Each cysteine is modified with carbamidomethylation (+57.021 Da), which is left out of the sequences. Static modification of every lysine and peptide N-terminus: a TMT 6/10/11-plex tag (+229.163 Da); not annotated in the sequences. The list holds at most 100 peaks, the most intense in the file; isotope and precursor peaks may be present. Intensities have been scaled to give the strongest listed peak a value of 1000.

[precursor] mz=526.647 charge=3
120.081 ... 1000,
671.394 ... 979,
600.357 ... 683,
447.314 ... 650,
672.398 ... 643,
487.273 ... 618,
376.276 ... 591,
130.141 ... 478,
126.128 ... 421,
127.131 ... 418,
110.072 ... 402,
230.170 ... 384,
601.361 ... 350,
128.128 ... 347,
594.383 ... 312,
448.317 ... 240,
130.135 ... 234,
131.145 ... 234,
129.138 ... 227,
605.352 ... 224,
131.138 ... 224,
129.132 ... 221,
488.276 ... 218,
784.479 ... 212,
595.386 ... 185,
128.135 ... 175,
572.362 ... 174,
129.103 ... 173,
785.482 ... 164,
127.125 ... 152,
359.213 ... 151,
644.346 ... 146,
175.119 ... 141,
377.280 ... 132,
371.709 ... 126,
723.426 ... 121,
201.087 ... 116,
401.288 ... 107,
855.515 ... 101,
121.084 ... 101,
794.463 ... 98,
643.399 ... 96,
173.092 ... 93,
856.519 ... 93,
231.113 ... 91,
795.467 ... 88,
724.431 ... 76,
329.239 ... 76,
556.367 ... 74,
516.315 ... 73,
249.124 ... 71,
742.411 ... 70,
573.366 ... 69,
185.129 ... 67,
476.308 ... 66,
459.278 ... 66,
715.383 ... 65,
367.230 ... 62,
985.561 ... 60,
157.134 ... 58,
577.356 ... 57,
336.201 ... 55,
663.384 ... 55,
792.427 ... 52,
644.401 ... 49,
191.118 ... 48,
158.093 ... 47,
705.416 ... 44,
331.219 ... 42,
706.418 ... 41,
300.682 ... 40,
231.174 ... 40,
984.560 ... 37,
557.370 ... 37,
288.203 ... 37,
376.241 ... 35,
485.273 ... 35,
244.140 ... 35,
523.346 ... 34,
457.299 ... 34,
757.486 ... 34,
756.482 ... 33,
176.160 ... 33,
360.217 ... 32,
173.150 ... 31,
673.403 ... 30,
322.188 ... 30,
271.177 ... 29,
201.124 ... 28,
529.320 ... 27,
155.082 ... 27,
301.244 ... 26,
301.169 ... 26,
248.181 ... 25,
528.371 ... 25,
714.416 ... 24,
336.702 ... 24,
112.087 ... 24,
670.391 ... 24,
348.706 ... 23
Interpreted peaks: 376.276 = y1; 447.314 = y2; 594.383 = y3; 723.426 = y4; 794.463 = y5; 359.213 = b1; 487.273 = b2; 600.357 = b3; 671.394 = b4; 784.479 = b5; 855.515 = b6; 984.560 = b7; 577.356 = y3-NH3; 705.416 = y4-H2O; 331.219 = a1; 459.278 = a2; 572.362 = a3; 643.399 = a4; 756.482 = a5; 157.134 = internal LA-CO; 173.092 = internal AE-CO; 185.129 = internal LA; 201.087 = internal AE; 120.081 = Imm-F; 230.170 = whole tag; 126.128 = tag reporter; 127.125 = tag reporter; 127.131 = tag reporter; 128.128 = tag reporter; 128.135 = tag reporter; 129.132 = tag reporter; 129.138 = tag reporter; 130.135 = tag reporter; 130.141 = tag reporter; 131.138 = tag reporter; 131.145 = tag reporter; 121.084 = Imm-F isotope; 231.174 = whole tag isotope; 360.217 = b1 isotope; 377.280 = y1 isotope; 448.317 = y2 isotope; 488.276 = b2 isotope; 573.366 = a3 isotope; 595.386 = y3 isotope; 601.361 = b3 isotope; 644.401 = a4 isotope; 672.398 = b4 isotope; 673.403 = b4 2nd isotope; 724.431 = y4 isotope; 785.482 = b5 isotope; 795.467 = y5 isotope; 856.519 = b6 isotope
Rank 1: EQLAIAEFAK - very strong, 99%
Modifications: only the fixed ones
Share of listed intensity explained: 80%
Bond coverage: 9 of 9
From protein: T-complex protein 1 subunit alpha (CCT1, P12613)
Taxon: Drosophila melanogaster
Neutral mass: 1576.919 Da
Residues whose order the peaks leave open: none

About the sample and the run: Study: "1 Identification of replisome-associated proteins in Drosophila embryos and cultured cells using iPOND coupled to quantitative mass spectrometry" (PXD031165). The biological material was derived from Drosophila melanogaster. EdU pulse (about 10 min) or thymidine chase (30 min), formaldehyde fixation, click biotinylation, streptavidin capture; trypsin digestion, TMT10plex labelling, MudPIT LC-MS/MS on Exploris 480 (embryos) or Q Exactive HF (S2 cells), Proteome Discoverer search results. Sample conditions: extract: iPOND streptavidin pull-down of EdU-labelled nascent chromatin; multiplexed conditions: EdU pulse and thymidine chase replicates. Digestion of the proteins employed trypsin. Ion dissociation was performed by HCD.